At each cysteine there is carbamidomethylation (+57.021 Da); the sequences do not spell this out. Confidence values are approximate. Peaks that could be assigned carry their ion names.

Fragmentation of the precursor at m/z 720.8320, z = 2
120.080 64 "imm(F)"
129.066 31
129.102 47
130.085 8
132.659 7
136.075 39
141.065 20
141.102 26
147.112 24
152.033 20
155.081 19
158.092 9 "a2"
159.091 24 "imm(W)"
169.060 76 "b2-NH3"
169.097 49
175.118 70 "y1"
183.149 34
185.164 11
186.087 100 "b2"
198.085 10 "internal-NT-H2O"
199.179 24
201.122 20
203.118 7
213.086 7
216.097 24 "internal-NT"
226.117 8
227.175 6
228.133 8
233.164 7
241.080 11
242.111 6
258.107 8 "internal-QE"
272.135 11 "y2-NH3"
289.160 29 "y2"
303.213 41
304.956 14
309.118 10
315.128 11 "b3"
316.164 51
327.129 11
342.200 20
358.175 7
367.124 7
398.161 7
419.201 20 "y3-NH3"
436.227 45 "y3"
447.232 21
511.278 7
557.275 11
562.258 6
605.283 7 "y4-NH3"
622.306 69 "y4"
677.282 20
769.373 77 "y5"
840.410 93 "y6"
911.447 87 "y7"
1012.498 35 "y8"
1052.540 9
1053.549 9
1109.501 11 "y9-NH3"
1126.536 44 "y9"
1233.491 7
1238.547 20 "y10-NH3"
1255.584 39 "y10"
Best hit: GQENTAAFWFNR [99%]
Mods: none
Formula: C65H89N19O19
Theoretical neutral mass: 1439.6582 Da
Bonds covered: 10 of 11
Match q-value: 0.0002

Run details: The sample analysed here came from Mus musculus. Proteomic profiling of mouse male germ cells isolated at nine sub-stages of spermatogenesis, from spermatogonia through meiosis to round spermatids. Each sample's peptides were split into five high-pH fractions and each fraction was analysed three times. Experimental condition: material: male germ cells; fraction: fraction 3. Proteins were subjected to digestion with trypsin. Spectra from Q Exactive HF, fragmentation method HCD.